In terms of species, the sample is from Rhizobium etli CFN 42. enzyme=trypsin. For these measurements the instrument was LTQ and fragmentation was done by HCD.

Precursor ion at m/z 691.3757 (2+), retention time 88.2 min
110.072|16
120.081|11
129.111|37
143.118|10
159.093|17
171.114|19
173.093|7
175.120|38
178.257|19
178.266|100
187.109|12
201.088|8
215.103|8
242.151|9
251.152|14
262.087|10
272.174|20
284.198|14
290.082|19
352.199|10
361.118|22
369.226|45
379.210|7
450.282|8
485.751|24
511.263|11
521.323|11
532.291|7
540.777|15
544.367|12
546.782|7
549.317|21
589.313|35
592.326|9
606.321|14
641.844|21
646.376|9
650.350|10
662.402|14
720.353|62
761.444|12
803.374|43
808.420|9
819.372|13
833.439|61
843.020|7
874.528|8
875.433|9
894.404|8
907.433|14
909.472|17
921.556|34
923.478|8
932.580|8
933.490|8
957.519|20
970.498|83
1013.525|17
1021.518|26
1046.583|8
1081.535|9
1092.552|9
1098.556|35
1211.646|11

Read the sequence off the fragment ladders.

Charge 2+ and m/z 691.3757 put the neutral mass of the precursor at 1380.737 Da.

y series, C-terminal residue first, counted from water plus a proton (19.018):
y1 175.120: +156.102 = R
y2 272.174: +97.054 = P
y3 369.226: +97.052 = P
y4 532.291: +163.065 = Y
y5 589.313: +57.022 = G
y6 720.353: +131.040 = M
y7 833.439: +113.086 = L/I
y8 970.498: +137.059 = H
y9 1098.556: +128.058 = Q
y10 1211.646: +113.090 = L/I
Final y -> MH+: 170.10 = a gap that could be A + V, or G + L/I

b series, read from the N-terminus, beginning at a proton (1.007):
b2 171.114: +170.107 = a gap that could be A + V, or G + L/I
b3 284.198: +113.084 = L/I
b5 549.317: +265.119 = a gap that could be H + Q
b6 662.402: +113.085 = L/I
b(n) 1013.525: +351.123 = residues left unassigned
MH+ less water exceeds the last b ion by 350.21, corresponding to residues left unassigned

Sequence with mass gaps: (170.107 Da)LQHLMGYPPR. L stands for leucine or isoleucine, which have the same mass.

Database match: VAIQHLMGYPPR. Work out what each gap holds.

170.107 Da is VA, whose residues add up to 170.106.
Peptide mass: 1380.734 Da (calculated).

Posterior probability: 99%
Fragment annotation: 110.072 imm(H); 143.118 a2; 171.114 b2; 175.120 y1; 242.151 internal-IQ; 251.152 internal-HL; 272.174 y2; 284.198 b3; 352.199 y3-NH3; 369.226 y3; 379.210 internal-IQH; 485.751 y8^2+; 521.323 a5; 532.291 y4; 549.317 b5; 589.313 y5; 606.321 y10^2+; 641.844 y11^2+; 662.402 b6; 720.353 y6; 833.439 y7; 970.498 y8; 1013.525 b9; 1081.535 y9-NH3; 1098.556 y9; 1211.646 y10